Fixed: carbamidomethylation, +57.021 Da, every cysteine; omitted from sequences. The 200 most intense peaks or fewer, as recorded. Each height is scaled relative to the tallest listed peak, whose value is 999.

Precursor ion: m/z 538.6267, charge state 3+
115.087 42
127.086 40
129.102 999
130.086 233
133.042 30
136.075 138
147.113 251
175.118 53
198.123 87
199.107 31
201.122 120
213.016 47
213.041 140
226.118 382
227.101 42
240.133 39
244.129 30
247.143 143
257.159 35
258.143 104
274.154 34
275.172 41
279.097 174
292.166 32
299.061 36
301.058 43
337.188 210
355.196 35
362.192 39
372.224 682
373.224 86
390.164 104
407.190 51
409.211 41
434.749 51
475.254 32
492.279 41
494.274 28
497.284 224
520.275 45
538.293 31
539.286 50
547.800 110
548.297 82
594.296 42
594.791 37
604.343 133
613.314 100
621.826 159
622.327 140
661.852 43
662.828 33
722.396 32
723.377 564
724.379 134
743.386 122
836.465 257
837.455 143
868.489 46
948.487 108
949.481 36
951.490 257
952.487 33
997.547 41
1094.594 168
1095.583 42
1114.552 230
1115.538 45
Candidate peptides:
1. KYDLPEKRPDPQK, 99%
Modified residues: none
Calculated monoisotopic mass: 1612.8573 Da
Intensity explained: 71%
Backbone bonds with an ion: 10 of 12
Protein: EF-hand domain-containing protein (DPMN_051188, A0A9D4CHF6)
Residues: 31-43
Observed mass: 1612.858 Da
Residues whose order the peaks leave open: K7-P9
Ions assigned:
y1: 147.113
y2: 275.172
y3: 372.224
y4^2: 244.129
y7: 868.489
y7^2: 434.749
y8: 997.547
y9: 1094.594
y9^2: 547.800
y10^2: 604.343
y11^2: 661.852
y12^2: 743.386
b2: 292.166
b3: 407.190
b4: 520.275
b10^2: 621.826
y1-H2O: 129.102
y1-NH3: 130.086
y2-H2O: 257.159
y2-NH3: 258.143
y3-NH3: 355.196
y6-H2O: 722.396
y6-NH3: 723.377
y6-NH3^2: 362.192
b2-H2O: 274.154
b3-NH3: 390.164
b10-NH3^2: 613.314
a4: 492.279
int. PQ-CO: 198.123
int. PE-CO: 199.107
int. PQ: 226.118
int. PE: 227.101
int. YD: 279.097
int. KRPD: 497.284
imm Y: 136.075
y3+i: 373.224
y9^2+i: 548.297
b10^2+i: 622.327
y6-NH3+i: 724.379

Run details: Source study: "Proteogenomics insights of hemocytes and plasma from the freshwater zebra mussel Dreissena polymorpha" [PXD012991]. The origin of the sample is Dreissena polymorpha. For digestion, trypsin was used. Data acquired on Q Exactive.